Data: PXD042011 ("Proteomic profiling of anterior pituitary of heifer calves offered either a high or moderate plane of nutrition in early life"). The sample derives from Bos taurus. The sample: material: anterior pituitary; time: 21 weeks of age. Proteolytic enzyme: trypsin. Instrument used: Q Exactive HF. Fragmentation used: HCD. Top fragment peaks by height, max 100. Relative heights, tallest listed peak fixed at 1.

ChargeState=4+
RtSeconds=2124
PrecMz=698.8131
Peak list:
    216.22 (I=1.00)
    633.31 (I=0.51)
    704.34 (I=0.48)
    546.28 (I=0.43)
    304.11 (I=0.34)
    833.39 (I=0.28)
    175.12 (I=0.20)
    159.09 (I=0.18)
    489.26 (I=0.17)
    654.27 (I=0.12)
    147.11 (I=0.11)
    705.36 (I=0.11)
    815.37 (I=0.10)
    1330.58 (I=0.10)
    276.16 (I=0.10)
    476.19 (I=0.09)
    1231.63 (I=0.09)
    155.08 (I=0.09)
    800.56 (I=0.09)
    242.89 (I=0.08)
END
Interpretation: WENSHPDEVHVASGPSTEEASGWQR
Estimated probability: 90%
Molecular formula: C119H170N36O43
Calculated monoisotopic mass: 2791.2222 Da
Precursor mass error: +0.4 ppm
Backbone bonds with an ion: 8 of 24
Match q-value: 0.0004
Protein match: Small integral membrane protein 1 (SMIM1, G3N2Z1)
Precursor neutral mass: 2791.223 Da
Fragment matches: {"internal GP": 155.08, "immonium W": 159.09, "y1": 175.12, "y3": 489.26, "y4": 546.28, "y5": 633.31, "b5": 654.27, "y6": 704.34, "y7-H2O": 815.37, "y7": 833.39, "b11": 1330.58}